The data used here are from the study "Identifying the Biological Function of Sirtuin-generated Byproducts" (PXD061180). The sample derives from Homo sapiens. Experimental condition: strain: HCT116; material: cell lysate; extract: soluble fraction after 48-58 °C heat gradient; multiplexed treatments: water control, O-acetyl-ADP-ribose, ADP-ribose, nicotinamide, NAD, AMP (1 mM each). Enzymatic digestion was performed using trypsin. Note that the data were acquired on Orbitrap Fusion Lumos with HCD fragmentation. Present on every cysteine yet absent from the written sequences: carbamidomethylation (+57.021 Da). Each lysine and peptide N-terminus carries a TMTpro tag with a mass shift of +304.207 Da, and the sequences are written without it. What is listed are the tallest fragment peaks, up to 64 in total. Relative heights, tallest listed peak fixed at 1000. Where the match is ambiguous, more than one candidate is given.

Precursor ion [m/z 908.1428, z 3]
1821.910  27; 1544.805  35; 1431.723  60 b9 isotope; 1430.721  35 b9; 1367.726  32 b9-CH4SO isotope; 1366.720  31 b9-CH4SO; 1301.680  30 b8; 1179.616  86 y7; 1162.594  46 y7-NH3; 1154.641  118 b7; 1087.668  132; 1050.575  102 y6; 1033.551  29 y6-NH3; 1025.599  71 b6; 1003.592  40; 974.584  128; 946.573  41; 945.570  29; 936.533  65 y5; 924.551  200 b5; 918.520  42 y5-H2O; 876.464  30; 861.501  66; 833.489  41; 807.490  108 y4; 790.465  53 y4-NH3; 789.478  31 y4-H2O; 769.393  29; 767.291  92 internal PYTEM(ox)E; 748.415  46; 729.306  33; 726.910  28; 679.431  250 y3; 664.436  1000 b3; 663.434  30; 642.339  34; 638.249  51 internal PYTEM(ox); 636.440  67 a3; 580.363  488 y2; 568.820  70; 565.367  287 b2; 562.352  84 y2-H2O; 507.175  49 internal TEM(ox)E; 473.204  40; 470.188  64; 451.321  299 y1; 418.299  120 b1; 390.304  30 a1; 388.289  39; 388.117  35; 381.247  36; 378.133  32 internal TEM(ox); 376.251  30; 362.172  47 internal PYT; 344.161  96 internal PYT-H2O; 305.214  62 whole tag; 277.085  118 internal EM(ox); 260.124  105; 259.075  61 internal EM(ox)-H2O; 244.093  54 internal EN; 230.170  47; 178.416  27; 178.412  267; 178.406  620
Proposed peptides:
* LFVPYTEM(ox)EIENEQVEK 0.99
Modifications: oxidation on M8
Calculated monoisotopic mass: 2721.4068 Da
Precursor mass error: -0.1 ppm
Backbone bonds with an ion: 15 of 16
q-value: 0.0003